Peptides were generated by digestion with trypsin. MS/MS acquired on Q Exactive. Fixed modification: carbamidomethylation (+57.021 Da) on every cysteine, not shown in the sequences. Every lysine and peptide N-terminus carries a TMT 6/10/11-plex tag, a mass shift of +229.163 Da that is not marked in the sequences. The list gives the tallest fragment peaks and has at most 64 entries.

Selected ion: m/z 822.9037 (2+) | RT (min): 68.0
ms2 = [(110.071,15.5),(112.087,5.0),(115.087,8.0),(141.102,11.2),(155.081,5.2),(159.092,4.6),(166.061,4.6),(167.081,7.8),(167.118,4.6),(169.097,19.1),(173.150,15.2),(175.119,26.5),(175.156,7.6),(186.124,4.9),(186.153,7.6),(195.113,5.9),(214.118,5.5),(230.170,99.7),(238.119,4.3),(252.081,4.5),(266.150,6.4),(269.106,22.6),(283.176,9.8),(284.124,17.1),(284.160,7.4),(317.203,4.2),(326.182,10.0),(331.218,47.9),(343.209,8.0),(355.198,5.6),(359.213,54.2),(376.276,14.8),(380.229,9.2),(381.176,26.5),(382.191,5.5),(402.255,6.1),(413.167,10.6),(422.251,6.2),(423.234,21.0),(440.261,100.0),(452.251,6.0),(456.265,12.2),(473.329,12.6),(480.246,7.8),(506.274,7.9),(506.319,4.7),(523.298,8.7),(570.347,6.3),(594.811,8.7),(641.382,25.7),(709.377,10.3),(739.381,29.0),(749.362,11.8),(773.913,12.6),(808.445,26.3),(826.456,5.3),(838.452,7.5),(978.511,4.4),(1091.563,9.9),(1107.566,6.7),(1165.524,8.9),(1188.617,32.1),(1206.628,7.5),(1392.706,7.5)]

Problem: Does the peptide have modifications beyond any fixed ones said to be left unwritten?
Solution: Yes, the peptide is modified: phosphorylation on T8.

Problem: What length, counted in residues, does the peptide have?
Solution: A total of 12 residues.

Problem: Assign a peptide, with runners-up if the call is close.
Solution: EPPADVWT[Phospho]PPAR, probability 0.99

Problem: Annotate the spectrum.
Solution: 112.087 -> immonium R-17, 141.102 -> internal-PA-28, 159.092 -> immonium W, 167.118 -> internal-PP-28, 169.097 -> internal-PA, 175.119 -> y1, 195.113 -> internal-PP, 230.170 -> whole tag, 266.150 -> internal-PPA, 284.124 -> internal-PAD, 326.182 -> y3-17, 331.218 -> a1, 343.209 -> y3, 359.213 -> b1, 381.176 -> internal-PPAD, 422.251 -> y4-18, 423.234 -> y4-17, 440.261 -> y4, 456.265 -> b2, 480.246 -> internal-PPADV, 523.298 -> y5-98, 594.811 -> y11-98^2+, 709.377 -> y6-98, 739.381 -> b5, 773.913 -> prec-98^2+, 808.445 -> y7-98, 838.452 -> b6, 1091.563 -> y10-98, 1107.566 -> b8-98, 1188.617 -> y11-98